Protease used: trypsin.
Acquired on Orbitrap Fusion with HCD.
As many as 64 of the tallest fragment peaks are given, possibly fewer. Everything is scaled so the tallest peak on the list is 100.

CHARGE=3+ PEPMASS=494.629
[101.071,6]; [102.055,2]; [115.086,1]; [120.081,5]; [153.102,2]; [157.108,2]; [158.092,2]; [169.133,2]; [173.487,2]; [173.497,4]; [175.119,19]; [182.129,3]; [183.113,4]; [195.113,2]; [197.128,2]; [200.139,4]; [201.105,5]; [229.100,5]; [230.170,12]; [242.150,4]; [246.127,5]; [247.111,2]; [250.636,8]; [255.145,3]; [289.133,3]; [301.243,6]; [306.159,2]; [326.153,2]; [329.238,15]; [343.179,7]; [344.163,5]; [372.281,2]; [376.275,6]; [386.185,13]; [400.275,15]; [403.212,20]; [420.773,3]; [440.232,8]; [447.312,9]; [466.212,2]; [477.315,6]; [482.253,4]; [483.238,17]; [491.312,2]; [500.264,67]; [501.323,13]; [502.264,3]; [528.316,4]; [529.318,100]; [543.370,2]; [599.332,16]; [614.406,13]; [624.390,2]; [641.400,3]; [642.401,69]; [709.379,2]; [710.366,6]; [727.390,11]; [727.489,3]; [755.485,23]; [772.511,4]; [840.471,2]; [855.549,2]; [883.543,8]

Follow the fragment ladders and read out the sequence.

The precursor at m/z 494.629, charge 3+, has a neutral mass of 1480.865 Da.

y-ion ladder, read starting at the C-terminus, from H2O plus a proton (19.018):
y1 175.119: +156.101 = R
y2 306.159: +131.040 = M
y3 403.212: +97.053 = P
y4 500.264: +97.052 = P
y5 599.332: +99.068 = V
y6 727.390: +128.058 = Q
y7 840.471: +113.081 = L/I
Mass difference, last y ion to MH+: 641.40 = an unassigned stretch

b series, read from the N-terminus, starting from a proton (1.007):
b1 329.238: +328.231 = V with the terminal +229.16
b2 400.275: +71.037 = A
b3 529.318: +129.043 = E
b4 642.401: +113.083 = L/I
b5 755.485: +113.084 = L/I
b6 883.543: +128.058 = Q

Peptide matched to the spectrum: (tmt)-VAEILQVPPMR, computed mass 1480.864 Da. Note that the steps do not separate L from I.

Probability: 99%
Peak annotations: b3 529.318 | b4 642.401 | y4 500.264 | b5 755.485 | y3 403.212 | y1 175.119 | y4-17 483.238 | y5 599.332 | b2 400.275 | b1 329.238 | a3 501.323 | y3-17 386.185 | a4 614.406 | cleaved tag 230.170 | y6 727.390 | b6 883.543 | y4^2+ 250.636 | a1 301.243 | y6-17 710.366 | imm Q 101.071 | int(PM) 229.100 | int(PM-28) 201.105 | int(LQ) 242.150 | y4-18 482.253 | y2-17 289.133 | a5 727.489 | y2 306.159 | int(PPM) 326.153 | y1-17 158.092 | a6 855.549 | a2 372.281 | int(PP) 195.113 | y7 840.471 | imm E 102.055 | int(VP-28) 169.133 | y1-18 157.108 | b4-18 624.390 | int(VP) 197.128